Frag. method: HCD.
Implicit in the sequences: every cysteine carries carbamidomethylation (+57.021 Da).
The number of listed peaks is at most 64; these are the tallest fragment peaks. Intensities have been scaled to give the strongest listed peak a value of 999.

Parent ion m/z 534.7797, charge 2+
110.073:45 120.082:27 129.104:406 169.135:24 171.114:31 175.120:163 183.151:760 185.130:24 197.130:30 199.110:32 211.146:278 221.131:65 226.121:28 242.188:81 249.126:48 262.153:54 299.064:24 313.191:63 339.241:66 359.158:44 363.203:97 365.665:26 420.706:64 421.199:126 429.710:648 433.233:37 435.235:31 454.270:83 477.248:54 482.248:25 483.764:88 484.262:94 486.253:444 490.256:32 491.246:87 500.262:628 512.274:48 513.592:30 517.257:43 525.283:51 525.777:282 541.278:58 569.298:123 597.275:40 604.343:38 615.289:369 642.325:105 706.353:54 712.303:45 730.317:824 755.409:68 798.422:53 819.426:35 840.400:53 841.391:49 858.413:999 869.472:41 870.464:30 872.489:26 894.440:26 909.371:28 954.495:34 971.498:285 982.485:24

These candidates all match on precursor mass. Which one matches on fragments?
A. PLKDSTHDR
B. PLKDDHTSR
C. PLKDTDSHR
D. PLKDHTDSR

Answer: B, PLKDDHTSR. Matching b and y ions: 12 for A, 17 for B, 12 for C and 13 for D.

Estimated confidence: 0.99
Fragment annotation:
175.12: y1
262.15: y2
363.20: y3
500.26: y4
615.29: y5
730.32: y6
365.67: y6++
858.41: y7
429.71: y7++
971.50: y8
486.25: y8++
211.15: b2
339.24: b3
454.27: b4
569.30: b5
706.35: b6
894.44: b8
482.25: y4-H2O
597.28: y5-H2O
712.30: y6-H2O
840.40: y7-H2O
841.39: y7-NH3
420.71: y7-H2O++
421.20: y7-NH3++
477.25: y8-H2O++
183.15: a2
525.78: precursor-H2O++
242.19: int LK
359.16: int KDD
110.07: imm. H